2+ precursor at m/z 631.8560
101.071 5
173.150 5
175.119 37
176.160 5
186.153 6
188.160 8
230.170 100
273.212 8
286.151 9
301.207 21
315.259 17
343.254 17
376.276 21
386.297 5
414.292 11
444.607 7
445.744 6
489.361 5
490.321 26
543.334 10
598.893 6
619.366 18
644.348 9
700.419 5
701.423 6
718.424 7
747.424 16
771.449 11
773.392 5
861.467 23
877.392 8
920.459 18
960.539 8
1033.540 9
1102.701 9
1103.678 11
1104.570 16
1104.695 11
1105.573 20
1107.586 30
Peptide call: (tmt)-LFEQNVQR (confidence 0.99)
PTMs: a TMT 6/10/11-plex tag on the N-terminus | Monoisotopic mass: 1261.6982 Da | Precursor mass error: -0.6 ppm | Intensity explained: 54% | Cleavages seen: 7 of 7 | Order not fixed by the main ion series: none
Marked peaks: 101.07 (Imm-Q), 175.12 (y1), 230.17 (whole tag), 286.15 (y2-NH3), 315.26 (a1), 343.25 (b1), 490.32 (b2), 619.37 (b3), 644.35 (y5), 747.42 (b4), 773.39 (y6), 861.47 (b5), 920.46 (y7), 960.54 (b6)

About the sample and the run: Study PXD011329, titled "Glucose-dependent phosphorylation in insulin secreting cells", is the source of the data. Sample from Rattus norvegicus. Conditions of this sample: strain: INS-1E; material: cell lysate; medium: Krebs-Ringer bicarbonate HEPES buffer; multiplexed conditions: high glucose 16.7 mM and low glucose 2.5 mM at 5, 30 and 60 min. The peptides come from proteins digested with trypsin. Measurements were performed with LTQ Orbitrap Elite as the instrument.